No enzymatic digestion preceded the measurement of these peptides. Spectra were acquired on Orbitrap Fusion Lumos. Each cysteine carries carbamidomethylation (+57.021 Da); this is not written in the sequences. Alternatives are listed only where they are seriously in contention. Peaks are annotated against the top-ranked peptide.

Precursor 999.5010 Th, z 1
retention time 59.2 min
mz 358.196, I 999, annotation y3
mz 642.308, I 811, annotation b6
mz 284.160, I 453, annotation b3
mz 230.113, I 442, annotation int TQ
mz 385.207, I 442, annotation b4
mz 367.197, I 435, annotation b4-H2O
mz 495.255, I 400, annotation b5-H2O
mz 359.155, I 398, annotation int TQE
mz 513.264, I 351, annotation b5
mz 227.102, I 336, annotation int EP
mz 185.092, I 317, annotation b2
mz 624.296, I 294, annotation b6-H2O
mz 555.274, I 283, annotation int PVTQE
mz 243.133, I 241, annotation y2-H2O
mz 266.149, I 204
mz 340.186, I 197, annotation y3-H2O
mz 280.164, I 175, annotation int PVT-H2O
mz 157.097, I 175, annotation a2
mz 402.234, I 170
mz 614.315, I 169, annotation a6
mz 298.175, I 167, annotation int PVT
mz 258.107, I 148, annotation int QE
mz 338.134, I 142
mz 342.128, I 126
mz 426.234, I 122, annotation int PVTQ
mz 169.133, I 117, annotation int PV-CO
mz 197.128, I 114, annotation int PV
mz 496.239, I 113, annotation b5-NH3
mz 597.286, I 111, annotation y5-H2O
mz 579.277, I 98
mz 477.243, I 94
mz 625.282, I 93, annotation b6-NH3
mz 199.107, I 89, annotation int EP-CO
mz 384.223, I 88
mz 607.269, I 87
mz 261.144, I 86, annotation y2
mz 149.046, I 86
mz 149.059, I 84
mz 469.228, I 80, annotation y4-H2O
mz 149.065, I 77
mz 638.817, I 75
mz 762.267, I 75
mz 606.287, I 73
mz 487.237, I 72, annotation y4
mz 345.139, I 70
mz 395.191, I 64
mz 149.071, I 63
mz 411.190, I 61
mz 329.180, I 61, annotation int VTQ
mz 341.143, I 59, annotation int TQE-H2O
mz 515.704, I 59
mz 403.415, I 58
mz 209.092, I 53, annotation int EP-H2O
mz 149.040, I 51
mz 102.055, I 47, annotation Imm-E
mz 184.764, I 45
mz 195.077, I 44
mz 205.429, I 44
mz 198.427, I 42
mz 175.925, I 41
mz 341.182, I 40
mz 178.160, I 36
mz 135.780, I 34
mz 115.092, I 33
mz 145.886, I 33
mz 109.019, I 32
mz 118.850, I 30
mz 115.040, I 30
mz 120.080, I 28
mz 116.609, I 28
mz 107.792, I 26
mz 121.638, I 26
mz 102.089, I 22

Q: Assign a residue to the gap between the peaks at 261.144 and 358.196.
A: A residue mass of 97.053, that of proline (P), matches the observed gap of 97.052.

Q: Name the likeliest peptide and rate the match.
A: SPVTQEPEL, 99%